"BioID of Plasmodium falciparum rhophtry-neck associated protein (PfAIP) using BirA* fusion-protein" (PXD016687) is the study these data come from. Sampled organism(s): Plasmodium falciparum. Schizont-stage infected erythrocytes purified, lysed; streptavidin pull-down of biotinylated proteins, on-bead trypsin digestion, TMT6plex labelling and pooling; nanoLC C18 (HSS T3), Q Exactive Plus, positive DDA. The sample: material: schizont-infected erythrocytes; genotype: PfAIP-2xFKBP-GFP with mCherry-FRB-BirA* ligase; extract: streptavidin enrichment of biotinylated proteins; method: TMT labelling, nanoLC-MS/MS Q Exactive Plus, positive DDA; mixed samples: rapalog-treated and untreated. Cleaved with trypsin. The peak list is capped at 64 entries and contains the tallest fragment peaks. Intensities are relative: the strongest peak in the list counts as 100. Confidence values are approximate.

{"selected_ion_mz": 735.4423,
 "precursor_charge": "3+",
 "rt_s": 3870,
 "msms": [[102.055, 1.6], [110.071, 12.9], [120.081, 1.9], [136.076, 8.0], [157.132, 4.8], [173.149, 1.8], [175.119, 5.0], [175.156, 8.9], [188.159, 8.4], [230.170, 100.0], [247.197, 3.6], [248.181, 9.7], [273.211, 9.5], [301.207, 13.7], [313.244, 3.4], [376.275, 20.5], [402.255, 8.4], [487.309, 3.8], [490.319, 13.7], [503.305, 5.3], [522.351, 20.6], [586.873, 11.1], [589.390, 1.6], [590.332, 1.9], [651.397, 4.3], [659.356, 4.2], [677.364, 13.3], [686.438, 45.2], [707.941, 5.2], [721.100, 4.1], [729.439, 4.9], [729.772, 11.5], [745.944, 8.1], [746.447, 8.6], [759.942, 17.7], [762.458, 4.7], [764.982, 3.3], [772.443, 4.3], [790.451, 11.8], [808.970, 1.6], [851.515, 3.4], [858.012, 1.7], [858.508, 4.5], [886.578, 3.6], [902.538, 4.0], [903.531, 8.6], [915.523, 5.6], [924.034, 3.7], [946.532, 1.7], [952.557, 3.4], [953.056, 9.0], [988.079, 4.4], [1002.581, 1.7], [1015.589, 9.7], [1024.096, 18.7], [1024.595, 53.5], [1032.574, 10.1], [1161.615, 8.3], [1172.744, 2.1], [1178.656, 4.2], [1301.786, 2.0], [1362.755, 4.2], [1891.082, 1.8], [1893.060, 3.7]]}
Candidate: [TMT6plex]-ATTSSILEEK[TMT6plex]PVNK[TMT6plex] - almost certain, 99%
Modified residues: a TMT 6/10/11-plex tag on the N-terminus, a TMT 6/10/11-plex tag on K10 and a TMT 6/10/11-plex tag on K14
Theoretical neutral mass: 2203.3032 Da
Precursor error: +0.8 ppm
Matched intensity: 62%
Protein: PRE-binding protein (PF3D7_1011800, Q8IJS7)
Residues: 5-18
Precursor neutral mass: 2203.305 Da
Order not fixed by the main ion series: none
Fragment annotation: {"imm. E": 102.055, "whole tag": 230.170, "a1": 273.211, "b1": 301.207, "y1": 376.275, "b2": 402.255, "internal-EK[TMT6plex]": 487.309, "y2": 490.319, "b3": 503.305, "y5++": 522.351, "y6++": 586.873, "y3": 589.390, "b4": 590.332, "y7++": 651.397, "b5-H2O": 659.356, "b5": 677.364, "y4": 686.438, "y8++": 707.941, "precursor-H2O+++": 729.439, "precursor-NH3+++": 729.772, "b10++": 759.942, "a6": 762.458, "b6-H2O": 772.443, "b6": 790.451, "y11++": 851.515, "b12++": 858.012, "b7": 903.531, "y13++": 952.557, "b8": 1032.574, "b9": 1161.615, "y6": 1172.744, "y7": 1301.786}